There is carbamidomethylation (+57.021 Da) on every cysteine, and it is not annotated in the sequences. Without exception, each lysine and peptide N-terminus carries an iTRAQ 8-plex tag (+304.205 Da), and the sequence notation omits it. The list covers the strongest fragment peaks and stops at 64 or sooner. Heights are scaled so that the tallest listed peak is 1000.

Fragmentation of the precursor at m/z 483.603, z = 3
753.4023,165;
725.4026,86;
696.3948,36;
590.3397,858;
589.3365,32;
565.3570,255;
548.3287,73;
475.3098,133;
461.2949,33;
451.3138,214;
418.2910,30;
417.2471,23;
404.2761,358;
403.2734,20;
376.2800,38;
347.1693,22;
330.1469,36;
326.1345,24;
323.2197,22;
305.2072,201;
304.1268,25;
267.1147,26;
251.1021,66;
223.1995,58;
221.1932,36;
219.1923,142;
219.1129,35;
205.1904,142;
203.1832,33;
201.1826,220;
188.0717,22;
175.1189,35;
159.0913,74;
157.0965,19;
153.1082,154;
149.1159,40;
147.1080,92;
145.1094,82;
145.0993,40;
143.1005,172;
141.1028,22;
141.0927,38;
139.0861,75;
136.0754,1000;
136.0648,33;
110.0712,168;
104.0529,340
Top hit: VADYMNK
Conf.: near certain
Close rivals: -
PTMs: only the fixed ones | Chemical formula: C50[13C]14H105N15[15N]2O18S | Share of listed intensity explained: 64% | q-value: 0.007
Ions assigned:
mz,ion
104.0529,imm(M)
136.0754,imm(Y)
305.2072,tag ion
376.2800,a1
404.2761,b1
451.3138,y1
475.3098,b2
548.3287,y2-NH3
565.3570,y2
590.3397,b3
696.3948,y3
725.4026,a4
753.4023,b4

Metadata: Enzymatic digestion was performed using trypsin. Data were collected on Q Exactive.